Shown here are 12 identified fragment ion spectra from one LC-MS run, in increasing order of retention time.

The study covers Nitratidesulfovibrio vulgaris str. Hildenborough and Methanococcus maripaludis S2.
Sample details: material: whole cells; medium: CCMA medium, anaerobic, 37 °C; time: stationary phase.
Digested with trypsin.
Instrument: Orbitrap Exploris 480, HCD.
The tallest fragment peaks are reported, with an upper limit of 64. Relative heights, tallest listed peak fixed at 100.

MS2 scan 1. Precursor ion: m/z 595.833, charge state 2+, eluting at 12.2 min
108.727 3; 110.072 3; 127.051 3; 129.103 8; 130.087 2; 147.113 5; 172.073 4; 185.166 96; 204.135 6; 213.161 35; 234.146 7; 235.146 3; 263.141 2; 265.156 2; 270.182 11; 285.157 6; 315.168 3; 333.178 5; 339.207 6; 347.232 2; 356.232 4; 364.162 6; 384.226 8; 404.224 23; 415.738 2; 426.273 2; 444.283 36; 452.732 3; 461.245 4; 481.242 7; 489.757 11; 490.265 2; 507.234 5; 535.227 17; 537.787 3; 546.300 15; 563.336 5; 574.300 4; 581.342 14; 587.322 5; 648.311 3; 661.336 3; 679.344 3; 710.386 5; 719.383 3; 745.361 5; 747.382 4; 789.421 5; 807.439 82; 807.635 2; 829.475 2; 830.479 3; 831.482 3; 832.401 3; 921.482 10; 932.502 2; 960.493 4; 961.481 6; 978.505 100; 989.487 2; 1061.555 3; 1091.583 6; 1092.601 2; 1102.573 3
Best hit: VIGNPEHPLSK
Confidence: 0.99
Close rivals: none found
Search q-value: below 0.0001; Source protein: Menaquinone reductase, molybdopterin-binding-like subunit (qrcB, Q72E84); Location: 78-88
Explained peaks:
147.113 → y1
234.146 → y2
347.232 → y3
444.283 → y4
581.342 → y5
710.386 → y6
807.439 → y7
404.224 → y7²⁺
921.482 → y8
461.245 → y8²⁺
978.505 → y9
489.757 → y9²⁺
1091.583 → y10
546.300 → y10²⁺
213.161 → b2
270.182 → b3
384.226 → b4
747.382 → b7
129.103 → y1-H2O
130.087 → y1-NH3
426.273 → y4-H2O
563.336 → y5-H2O
789.421 → y7-H2O
452.732 → y8-NH3²⁺
960.493 → y9-H2O
961.481 → y9-NH3
481.242 → y9-NH3²⁺
537.787 → y10-NH3²⁺
185.166 → a2
356.232 → a4
719.383 → a7
587.322 → precursor-NH3²⁺
172.073 → internal GN
285.157 → internal IGN
364.162 → internal PEH
574.300 → internal PEHPL
661.336 → internal PEHPLS
110.072 → immonium H

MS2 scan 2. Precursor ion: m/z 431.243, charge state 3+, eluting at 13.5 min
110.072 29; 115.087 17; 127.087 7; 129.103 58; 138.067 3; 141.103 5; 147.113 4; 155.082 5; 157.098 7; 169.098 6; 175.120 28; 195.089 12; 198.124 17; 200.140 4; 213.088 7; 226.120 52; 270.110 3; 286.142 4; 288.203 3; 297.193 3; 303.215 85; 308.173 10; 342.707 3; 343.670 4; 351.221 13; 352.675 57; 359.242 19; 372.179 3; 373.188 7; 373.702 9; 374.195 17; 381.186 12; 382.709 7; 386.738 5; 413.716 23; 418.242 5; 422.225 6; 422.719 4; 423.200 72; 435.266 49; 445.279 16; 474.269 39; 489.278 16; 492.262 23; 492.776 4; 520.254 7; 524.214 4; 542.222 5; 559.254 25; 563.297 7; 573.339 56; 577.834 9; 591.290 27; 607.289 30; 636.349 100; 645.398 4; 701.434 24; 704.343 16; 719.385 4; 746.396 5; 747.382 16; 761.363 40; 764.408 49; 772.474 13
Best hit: HGIDPAKVDAIR
Confidence: 0.99
Close rivals: none found
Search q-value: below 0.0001; Source protein: 5,10-methylenetetrahydromethanopterin reductase (mer, Q6M159); Location: 237-248
Explained peaks:
175.120 → y1
288.203 → y2
359.242 → y3
474.269 → y4
573.339 → y5
701.434 → y6
351.221 → y6²⁺
772.474 → y7
386.738 → y7²⁺
435.266 → y8²⁺
492.776 → y9²⁺
577.834 → y11²⁺
195.089 → b2
308.173 → b3
423.200 → b4
520.254 → b5
591.290 → b6
719.385 → b7
342.707 → y6-NH3²⁺
563.297 → a6
286.142 → internal GID
297.193 → internal PAK
110.072 → immonium H
Probably co-isolated: VGPDSMVR, charge 2, m/z 430.72; its peaks: b2 157.098, y4 492.262, y5 607.289, y6 704.343, y7 761.363

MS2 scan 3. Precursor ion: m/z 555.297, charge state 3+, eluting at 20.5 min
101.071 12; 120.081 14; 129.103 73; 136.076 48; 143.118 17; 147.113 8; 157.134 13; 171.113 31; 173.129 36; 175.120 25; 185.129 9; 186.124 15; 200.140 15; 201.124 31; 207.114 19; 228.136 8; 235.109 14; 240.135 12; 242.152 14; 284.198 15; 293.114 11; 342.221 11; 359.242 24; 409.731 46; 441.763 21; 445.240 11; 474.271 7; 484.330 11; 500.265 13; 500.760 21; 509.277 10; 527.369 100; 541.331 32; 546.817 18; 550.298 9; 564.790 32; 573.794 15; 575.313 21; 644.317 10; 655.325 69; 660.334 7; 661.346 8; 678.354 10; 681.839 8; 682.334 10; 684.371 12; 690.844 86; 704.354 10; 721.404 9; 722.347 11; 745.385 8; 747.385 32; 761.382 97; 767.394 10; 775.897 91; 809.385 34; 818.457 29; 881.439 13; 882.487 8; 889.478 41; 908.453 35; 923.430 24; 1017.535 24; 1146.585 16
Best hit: LGLAYEQKGETDLAR
Confidence: 0.99
Close rivals: none found
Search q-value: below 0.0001; Source protein: Tetratricopeptide repeat protein (DVU_2614, Q728I9); Location: 96-110
Explained peaks:
175.120 → y1
359.242 → y3
474.271 → y4
575.313 → y5
704.354 → y6
761.382 → y7
889.478 → y8
445.240 → y8²⁺
1017.535 → y9
509.277 → y9²⁺
1146.585 → y10
573.794 → y10²⁺
655.325 → y11²⁺
690.844 → y12²⁺
747.385 → y13²⁺
775.897 → y14²⁺
171.113 → b2
284.198 → b3
745.385 → b14²⁺
500.265 → y9-H2O²⁺
500.760 → y9-NH3²⁺
564.790 → y10-H2O²⁺
681.839 → y12-H2O²⁺
682.334 → y12-NH3²⁺
644.317 → b12-H2O²⁺
143.118 → a2
157.134 → internal LA-CO
185.129 → internal LA
186.124 → internal KG
207.114 → internal AY-CO
235.109 → internal AY
242.152 → internal GLA
293.114 → internal YE
101.071 → immonium Q
136.076 → immonium Y

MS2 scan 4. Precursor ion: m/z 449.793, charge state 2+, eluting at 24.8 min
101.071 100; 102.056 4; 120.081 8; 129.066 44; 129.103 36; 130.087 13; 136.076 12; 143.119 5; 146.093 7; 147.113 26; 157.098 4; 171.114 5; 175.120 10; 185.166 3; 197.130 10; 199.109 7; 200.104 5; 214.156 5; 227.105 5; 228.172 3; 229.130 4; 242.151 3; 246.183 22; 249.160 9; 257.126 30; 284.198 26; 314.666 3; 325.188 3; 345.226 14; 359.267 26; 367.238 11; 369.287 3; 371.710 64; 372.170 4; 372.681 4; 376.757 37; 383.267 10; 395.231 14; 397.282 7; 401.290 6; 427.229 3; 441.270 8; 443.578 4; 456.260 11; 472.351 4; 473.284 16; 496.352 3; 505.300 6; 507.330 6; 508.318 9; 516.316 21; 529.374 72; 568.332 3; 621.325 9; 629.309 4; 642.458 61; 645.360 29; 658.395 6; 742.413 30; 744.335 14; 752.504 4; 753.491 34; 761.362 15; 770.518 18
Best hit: GAQLGILVK
Confidence: 0.99
Close rivals: none found
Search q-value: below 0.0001; Source protein: Copper-translocating P-type ATPase (DVU_2324, Q729M6); Location: 521-529
Explained peaks:
147.113 → y1
246.183 → y2
359.267 → y3
472.351 → y4
529.374 → y5
642.458 → y6
770.518 → y7
129.066 → b2
257.126 → b3
427.229 → b5
129.103 → y1-H2O
130.087 → y1-NH3
228.172 → y2-H2O
753.491 → y7-NH3
101.071 → a2
229.130 → a3
143.119 → internal LG-CO
171.114 → internal LG
200.104 → internal AQ
214.156 → internal QL-CO
242.151 → internal QL
284.198 → internal LGI
383.267 → internal GILV
397.282 → internal LGIL
Probably co-isolated: GVPEDLLR, charge 2, m/z 449.76; its peaks: b2 157.098, y1 175.120, y3 401.290, y4 516.316, y5 645.360, y6 742.413

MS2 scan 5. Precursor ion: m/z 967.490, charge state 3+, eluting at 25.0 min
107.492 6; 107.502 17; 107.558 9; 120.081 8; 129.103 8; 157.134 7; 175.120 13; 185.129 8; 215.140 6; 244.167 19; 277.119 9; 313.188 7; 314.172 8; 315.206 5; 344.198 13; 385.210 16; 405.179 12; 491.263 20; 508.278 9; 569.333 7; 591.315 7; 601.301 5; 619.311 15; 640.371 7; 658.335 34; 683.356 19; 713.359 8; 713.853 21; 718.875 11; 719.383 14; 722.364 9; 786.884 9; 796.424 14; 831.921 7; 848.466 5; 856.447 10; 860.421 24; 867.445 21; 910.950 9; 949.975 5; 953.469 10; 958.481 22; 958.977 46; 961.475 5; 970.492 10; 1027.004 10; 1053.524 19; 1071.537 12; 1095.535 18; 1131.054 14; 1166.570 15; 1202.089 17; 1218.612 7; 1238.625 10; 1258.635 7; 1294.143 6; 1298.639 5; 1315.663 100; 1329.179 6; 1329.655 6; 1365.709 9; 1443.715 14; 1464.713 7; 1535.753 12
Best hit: AIEALAAAHFGDAPEAPSKGEAPSPAEAPK
Confidence: 0.99
Close rivals: none found
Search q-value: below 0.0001; Source protein: Multiphosphoryl transfer protein, putative (DVU_0981, Q72DE8); Location: 240-269
Explained peaks:
244.167 → y2
315.206 → y3
796.424 → y8
1053.524 → y11
591.315 → y12²⁺
1365.709 → y14
683.356 → y14²⁺
718.875 → y15²⁺
831.921 → y17²⁺
953.469 → y20²⁺
1027.004 → y21²⁺
1095.535 → y22²⁺
1131.054 → y23²⁺
1166.570 → y24²⁺
1202.089 → y25²⁺
1258.635 → y26²⁺
1294.143 → y27²⁺
185.129 → b2
314.172 → b3
385.210 → b4
569.333 → b6
640.371 → b7
848.466 → b9
1238.625 → b13
1464.713 → b15
1535.753 → b16
860.421 → b18²⁺
129.103 → y1-H2O
157.134 → a2
313.188 → internal PSK
120.081 → immonium F
719.383 → y15²⁺ isotope

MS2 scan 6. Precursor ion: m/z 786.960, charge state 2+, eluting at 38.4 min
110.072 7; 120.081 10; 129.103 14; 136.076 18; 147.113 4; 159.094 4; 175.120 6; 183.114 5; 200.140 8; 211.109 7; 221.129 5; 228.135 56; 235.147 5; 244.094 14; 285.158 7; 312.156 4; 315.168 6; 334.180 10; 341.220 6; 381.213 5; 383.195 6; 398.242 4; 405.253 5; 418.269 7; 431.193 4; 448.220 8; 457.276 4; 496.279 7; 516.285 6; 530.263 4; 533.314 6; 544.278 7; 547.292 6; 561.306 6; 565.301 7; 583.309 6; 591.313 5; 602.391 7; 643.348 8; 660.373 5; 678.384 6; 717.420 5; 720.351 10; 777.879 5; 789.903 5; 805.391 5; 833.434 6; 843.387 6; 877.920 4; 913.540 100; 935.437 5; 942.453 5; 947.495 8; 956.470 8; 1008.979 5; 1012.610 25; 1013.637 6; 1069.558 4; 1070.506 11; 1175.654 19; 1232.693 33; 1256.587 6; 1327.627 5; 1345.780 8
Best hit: LNIGYVPVDALSIAK
Confidence: 0.99
Close rivals: none found
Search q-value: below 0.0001; Source protein: Indolepyruvate oxidoreductase subunit beta 2 (iorB2, Q6LZB5); Location: 120-134
Explained peaks:
147.113 → y1
418.269 → y4
602.391 → y6
717.420 → y7
913.540 → y9
457.276 → y9²⁺
1012.610 → y10
1232.693 → y12
1345.780 → y13
228.135 → b2
341.220 → b3
398.242 → b4
561.306 → b5
660.373 → b6
129.103 → y1-H2O
211.109 → b2-NH3
381.213 → b4-NH3
544.278 → b5-NH3
643.348 → b6-NH3
200.140 → a2
533.314 → a5
285.158 → internal NIG
312.156 → internal PVD
334.180 → internal IGY
383.195 → internal PVDA
448.220 → internal NIGY
496.279 → internal PVDAL
583.309 → internal PVDALS
136.076 → immonium Y
Probably co-isolated: MQLHGFELIDETNLEELSSR, charge 3, m/z 787.73; its peaks: y1 175.120, y5 591.313, y6 720.351, b7 843.387, b8 956.470, b9 1069.558

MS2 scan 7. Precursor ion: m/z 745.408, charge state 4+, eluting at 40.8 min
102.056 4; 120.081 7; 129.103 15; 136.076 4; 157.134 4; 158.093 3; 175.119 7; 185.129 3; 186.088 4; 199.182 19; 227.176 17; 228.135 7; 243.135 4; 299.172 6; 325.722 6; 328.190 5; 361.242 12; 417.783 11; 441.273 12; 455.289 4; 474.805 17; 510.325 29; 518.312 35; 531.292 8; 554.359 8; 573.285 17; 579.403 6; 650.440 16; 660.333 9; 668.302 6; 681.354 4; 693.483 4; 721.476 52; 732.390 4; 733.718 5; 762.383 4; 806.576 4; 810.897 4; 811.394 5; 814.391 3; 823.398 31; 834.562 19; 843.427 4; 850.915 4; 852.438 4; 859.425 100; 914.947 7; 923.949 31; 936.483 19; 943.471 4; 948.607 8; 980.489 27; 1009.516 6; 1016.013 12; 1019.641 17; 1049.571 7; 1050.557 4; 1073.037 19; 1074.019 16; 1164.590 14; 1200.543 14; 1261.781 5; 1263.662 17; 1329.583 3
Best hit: LRPIVAAINALEPQMQSLRDEDFPVR
Confidence: 0.99
Close rivals: none found
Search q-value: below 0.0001; Source protein: Protein translocase subunit SecA (secA, Q72DV4); Location: 21-46
Explained peaks:
175.119 → y1
518.312 → y4
762.383 → y6
681.354 → y11²⁺
810.897 → y13²⁺
859.425 → y14²⁺
573.285 → y14³⁺
923.949 → y15²⁺
980.489 → y16²⁺
1016.013 → y17²⁺
1073.037 → y18²⁺
579.403 → b5
650.440 → b6
325.722 → b6²⁺
721.476 → b7
361.242 → b7²⁺
834.562 → b8
417.783 → b8²⁺
948.607 → b9
474.805 → b9²⁺
1019.641 → b10
510.325 → b10²⁺
1261.781 → b12
158.093 → y1-NH3
850.915 → y14-NH3²⁺
914.947 → y15-H2O²⁺
693.483 → a7
157.134 → internal AI-CO
185.129 → internal AI
186.088 → internal NA
228.135 → internal IN
243.135 → internal LE
299.172 → internal AIN
102.056 → immonium E
120.081 → immonium F
811.394 → y13²⁺ isotope
Probably co-isolated: LIVDLIYEGGLER, charge 2, m/z 745.42; its peaks: b2 227.176, b4 441.273, y5 531.292, b5 554.359, y6 660.333, y7 823.398, y8 936.483, y9 1049.571, y10 1164.590, y11 1263.662

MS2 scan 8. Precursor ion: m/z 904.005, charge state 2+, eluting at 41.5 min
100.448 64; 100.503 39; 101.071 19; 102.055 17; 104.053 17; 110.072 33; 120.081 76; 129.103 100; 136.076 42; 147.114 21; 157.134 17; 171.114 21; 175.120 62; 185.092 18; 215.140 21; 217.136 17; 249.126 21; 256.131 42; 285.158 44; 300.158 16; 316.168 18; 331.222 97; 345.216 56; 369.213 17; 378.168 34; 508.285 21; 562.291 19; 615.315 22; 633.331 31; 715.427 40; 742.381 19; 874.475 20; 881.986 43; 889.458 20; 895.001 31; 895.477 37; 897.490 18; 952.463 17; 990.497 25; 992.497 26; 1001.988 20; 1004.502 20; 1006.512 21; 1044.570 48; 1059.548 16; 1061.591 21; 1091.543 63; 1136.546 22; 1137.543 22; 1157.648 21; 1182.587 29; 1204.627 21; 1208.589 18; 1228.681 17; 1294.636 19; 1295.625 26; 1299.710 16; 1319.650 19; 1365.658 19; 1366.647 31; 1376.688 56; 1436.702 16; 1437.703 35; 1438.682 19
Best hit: TFELAAIGAFQLVDRR
Confidence: 0.99
Close rivals: none found
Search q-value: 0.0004; Source protein: CgeB family protein (DVU_1465, Q72C19); Location: 198-213
Explained peaks:
175.120 → y1
331.222 → y2
1061.591 → y9
715.427 → y13²⁺
249.126 → b2
378.168 → b3
562.291 → b5
633.331 → b6
874.475 → b9
1044.570 → y9-NH3
1157.648 → y10-NH3
1228.681 → y11-NH3
1299.710 → y12-NH3
615.315 → b6-H2O
895.001 → precursor-H2O²⁺
101.071 → immonium Q
102.055 → immonium E
120.081 → immonium F
Probably co-isolated: IGNFGDITTFSFYPTK, charge 2, m/z 904.45; its peaks: y1 147.114, b2 171.114, b3 285.158, y3 345.216, y6 742.381, y7 889.458, y8 990.497, y9 1091.543, y10 1204.627, y12 1376.688

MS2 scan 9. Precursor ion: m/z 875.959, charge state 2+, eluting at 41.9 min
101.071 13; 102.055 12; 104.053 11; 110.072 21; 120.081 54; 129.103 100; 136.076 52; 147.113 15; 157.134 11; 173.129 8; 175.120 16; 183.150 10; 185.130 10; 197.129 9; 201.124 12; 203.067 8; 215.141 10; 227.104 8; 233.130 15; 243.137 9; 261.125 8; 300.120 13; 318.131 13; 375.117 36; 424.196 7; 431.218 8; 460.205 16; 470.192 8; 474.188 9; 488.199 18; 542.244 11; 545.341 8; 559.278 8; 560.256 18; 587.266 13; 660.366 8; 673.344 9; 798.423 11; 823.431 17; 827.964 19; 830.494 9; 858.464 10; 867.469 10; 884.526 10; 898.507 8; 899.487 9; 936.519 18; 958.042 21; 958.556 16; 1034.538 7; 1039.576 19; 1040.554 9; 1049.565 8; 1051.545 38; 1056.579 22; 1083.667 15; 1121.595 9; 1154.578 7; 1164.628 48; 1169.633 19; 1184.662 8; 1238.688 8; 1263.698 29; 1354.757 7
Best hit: SDGDIVLDLYDEIRK
Confidence: 0.90
Close rivals: none found
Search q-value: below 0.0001; Source protein: Formate dehydrogenase, alpha subunit, selenocysteine-containing (fdnG-2, Q728X0); Location: 639-653
Explained peaks:
147.113 → y1
545.341 → y4
660.366 → y5
823.431 → y6
936.519 → y7
1051.545 → y8
1164.628 → y9
1263.698 → y10
203.067 → b2
375.117 → b4
488.199 → b5
587.266 → b6
129.103 → y1-H2O
470.192 → b5-H2O
460.205 → a5
102.055 → immonium E
136.076 → immonium Y
Probably co-isolated: TSEIEIQTFDPYYFITAQGLKPEPVKMEVK, charge 4, m/z 876.21; its peaks: b3 318.131, b4 431.218, b5 560.256, b6 673.344, y9 1056.579

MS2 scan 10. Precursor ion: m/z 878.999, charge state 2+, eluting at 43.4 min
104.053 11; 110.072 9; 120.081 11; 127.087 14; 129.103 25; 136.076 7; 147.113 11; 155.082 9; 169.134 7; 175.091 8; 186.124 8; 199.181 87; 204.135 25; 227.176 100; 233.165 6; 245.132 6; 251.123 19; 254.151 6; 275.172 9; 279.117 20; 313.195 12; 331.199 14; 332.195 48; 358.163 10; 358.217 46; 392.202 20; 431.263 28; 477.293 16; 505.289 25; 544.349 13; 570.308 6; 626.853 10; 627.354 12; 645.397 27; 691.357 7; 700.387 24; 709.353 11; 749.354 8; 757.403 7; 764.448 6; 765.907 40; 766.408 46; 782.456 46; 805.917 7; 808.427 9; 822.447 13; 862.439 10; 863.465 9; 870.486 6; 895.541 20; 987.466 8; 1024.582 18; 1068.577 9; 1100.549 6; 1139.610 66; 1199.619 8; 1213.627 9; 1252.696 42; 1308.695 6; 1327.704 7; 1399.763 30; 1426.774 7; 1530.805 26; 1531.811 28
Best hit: IIMFIDELHTIVGAGK
Confidence: 0.90
Close rivals: none found
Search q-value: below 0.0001; Source protein: Chaperone protein ClpB (clpB, Q72AW6); Location: 278-293
Explained peaks:
147.113 → y1
204.135 → y2
275.172 → y3
332.195 → y4
431.263 → y5
544.349 → y6
645.397 → y7
782.456 → y8
895.541 → y9
1024.582 → y10
1139.610 → y11
570.308 → y11²⁺
1252.696 → y12
626.853 → y12²⁺
1399.763 → y13
700.387 → y13²⁺
1530.805 → y14
765.907 → y14²⁺
822.447 → y15²⁺
227.176 → b2
358.217 → b3
505.289 → b4
862.439 → b7
1213.627 → b10
129.103 → y1-H2O
186.124 → y2-H2O
764.448 → y8-H2O
199.181 → a2
477.293 → a4
245.132 → internal IM
251.123 → internal MF-CO
279.117 → internal MF
358.163 → internal IDE
392.202 → internal IMF
104.053 → immonium M
110.072 → immonium H
120.081 → immonium F
627.354 → y12²⁺ isotope
766.408 → y14²⁺ isotope
1531.811 → y14 isotope

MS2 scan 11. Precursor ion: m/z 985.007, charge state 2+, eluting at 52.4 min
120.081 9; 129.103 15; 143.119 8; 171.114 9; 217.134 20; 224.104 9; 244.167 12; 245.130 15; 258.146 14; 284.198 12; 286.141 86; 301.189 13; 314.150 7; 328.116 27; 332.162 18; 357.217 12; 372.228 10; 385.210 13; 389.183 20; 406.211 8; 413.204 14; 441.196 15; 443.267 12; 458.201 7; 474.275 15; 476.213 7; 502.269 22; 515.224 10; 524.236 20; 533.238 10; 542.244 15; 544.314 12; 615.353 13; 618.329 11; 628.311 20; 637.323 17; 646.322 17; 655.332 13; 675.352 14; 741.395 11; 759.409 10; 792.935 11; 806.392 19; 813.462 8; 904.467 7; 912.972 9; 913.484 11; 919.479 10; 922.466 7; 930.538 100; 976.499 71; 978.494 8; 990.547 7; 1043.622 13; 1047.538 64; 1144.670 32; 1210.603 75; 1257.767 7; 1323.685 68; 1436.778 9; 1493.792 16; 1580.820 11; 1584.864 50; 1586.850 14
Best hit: GSPFSGILYAGLMMTAAGPK
Confidence: 0.99
Close rivals: none found
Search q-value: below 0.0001; Source protein: Phosphoribosylamine--glycine ligase (purD, Q72ET0); Location: 261-280
Explained peaks:
244.167 → y2
301.189 → y3
372.228 → y4
443.267 → y5
544.314 → y6
675.352 → y7
806.392 → y8
919.479 → y9
976.499 → y10
1047.538 → y11
1210.603 → y12
1323.685 → y13
1436.778 → y14
1493.792 → y15
1580.820 → y16
912.972 → y18²⁺
389.183 → b4
476.213 → b5
533.238 → b6
646.322 → b7
759.409 → b8
922.466 → b9
129.103 → y1-H2O
224.104 → b3-H2O
458.201 → b5-H2O
515.224 → b6-H2O
628.311 → b7-H2O
741.395 → b8-H2O
904.467 → b9-H2O
618.329 → a7
143.119 → internal GI-CO
171.114 → internal GI
217.134 → internal PF-CO
245.130 → internal PF
258.146 → internal SGI
284.198 → internal GIL
314.150 → internal SPF-H2O
332.162 → internal SPF
502.269 → internal PFSGI
615.353 → internal PFSGIL
120.081 → immonium F
Probably co-isolated: GDLVPDDITIPMVLETLK, charge 2, m/z 985.04; its peaks: b3 286.141, b4 385.210, y8 930.538, y9 1043.622, y10 1144.670, y14 1584.864

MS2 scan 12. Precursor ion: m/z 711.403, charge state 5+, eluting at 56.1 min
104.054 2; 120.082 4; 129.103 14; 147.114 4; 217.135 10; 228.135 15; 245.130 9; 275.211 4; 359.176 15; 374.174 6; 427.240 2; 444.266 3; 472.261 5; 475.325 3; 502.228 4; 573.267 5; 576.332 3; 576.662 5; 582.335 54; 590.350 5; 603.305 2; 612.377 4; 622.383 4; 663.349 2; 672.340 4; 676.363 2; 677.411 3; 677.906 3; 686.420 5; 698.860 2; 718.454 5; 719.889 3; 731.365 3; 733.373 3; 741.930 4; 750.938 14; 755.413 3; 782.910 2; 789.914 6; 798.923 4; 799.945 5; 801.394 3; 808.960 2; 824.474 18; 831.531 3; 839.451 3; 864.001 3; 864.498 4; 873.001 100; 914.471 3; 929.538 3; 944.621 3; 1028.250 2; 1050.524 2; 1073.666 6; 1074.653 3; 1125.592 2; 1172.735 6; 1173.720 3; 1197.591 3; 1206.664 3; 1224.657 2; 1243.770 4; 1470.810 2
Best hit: INMIMQTAFFKLASVIPFEQAVELLKDSIKK
Confidence: 0.99
Close rivals: none found
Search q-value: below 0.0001; Source protein: Pyruvate:ferredoxin oxidoreductase (poR, Q726T1); Location: 558-588
Explained peaks:
147.114 → y1
275.211 → y2
475.325 → y4
590.350 → y5
718.454 → y6
831.531 → y7
944.621 → y8
1073.666 → y9
1172.735 → y10
1243.770 → y11
622.383 → y11²⁺
686.420 → y12²⁺
750.938 → y13²⁺
824.474 → y14²⁺
873.001 → y15²⁺
582.335 → y15³⁺
929.538 → y16²⁺
228.135 → b2
359.176 → b3
472.261 → b4
603.305 → b5
731.365 → b6
1050.524 → b9
1197.591 → b10
663.349 → b11²⁺
719.889 → b12²⁺
755.413 → b13²⁺
798.923 → b14²⁺
129.103 → y1-H2O
677.411 → y12-H2O²⁺
677.906 → y12-NH3²⁺
741.930 → y13-H2O²⁺
864.001 → y15-H2O²⁺
864.498 → y15-NH3²⁺
789.914 → b14-H2O²⁺
839.451 → b15-H2O²⁺
444.266 → a4
217.135 → internal PF-CO
245.130 → internal PF
374.174 → internal PFE
573.267 → internal PFEQA
672.340 → internal PFEQAV
104.054 → immonium M
120.082 → immonium F